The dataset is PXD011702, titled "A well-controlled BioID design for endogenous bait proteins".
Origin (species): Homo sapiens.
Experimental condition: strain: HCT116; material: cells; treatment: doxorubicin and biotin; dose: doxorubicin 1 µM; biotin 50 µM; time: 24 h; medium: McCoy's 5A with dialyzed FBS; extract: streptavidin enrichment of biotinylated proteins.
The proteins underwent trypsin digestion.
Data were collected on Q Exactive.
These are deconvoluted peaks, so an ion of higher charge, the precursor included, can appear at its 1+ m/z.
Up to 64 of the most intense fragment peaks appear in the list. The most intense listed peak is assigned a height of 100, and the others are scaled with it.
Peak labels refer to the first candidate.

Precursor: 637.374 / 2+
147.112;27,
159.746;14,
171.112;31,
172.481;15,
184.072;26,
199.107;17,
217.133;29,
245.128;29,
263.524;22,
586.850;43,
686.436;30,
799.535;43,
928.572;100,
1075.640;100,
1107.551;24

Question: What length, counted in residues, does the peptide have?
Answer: A total of 11 residues.

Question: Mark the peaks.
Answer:
* 147.112 = y1
* 686.436 = y6
* 799.535 = y7
* 928.572 = y8
* 1075.640 = y9
* 586.850 = y10++
* 199.107 = b2
* 171.112 = a2
* 217.133 = int PF-CO
* 245.128 = int PF

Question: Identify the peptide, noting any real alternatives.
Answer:
1) TPFELIEALLK 0.99